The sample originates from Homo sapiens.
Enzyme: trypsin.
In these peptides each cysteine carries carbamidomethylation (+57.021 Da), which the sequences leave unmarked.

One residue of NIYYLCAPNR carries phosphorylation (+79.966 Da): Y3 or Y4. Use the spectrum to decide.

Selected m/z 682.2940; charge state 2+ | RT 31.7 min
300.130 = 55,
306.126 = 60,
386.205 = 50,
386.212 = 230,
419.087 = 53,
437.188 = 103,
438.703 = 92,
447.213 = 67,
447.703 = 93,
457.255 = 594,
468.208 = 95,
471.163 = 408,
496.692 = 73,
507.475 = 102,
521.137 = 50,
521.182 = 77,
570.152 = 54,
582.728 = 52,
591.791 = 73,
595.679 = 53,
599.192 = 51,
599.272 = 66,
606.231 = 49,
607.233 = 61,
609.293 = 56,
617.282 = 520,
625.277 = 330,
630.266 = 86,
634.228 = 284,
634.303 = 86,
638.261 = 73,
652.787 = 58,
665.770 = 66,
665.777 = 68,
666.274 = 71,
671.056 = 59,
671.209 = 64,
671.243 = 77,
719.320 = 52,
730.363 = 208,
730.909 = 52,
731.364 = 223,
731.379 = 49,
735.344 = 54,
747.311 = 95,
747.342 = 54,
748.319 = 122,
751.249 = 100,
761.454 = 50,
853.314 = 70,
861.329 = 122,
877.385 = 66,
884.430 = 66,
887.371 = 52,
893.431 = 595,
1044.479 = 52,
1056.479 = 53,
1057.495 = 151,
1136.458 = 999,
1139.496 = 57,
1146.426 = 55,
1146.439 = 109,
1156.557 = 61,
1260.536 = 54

It sits on Y3: NIY(ph)YLCAPNR. With the modification on Y3 there is a fit to y7++ at 447.213, b3 at 471.163 and y7 at 893.431; with it on Y4 there is not.

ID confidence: 0.99
Identified fragments: 1136.458 is y8 | 893.431 is y7 | 457.255 is y4 | 617.282 is y5 | 471.163 is b3 | 625.277 is y9++ | 634.228 is b4 | 386.212 is y3 | 730.363 is y6 | 437.188 is internal YLC | 747.311 is b5 | 438.703 is y7-NH3++ | 447.213 is y7++ | 719.320 is a5 | 606.231 is a4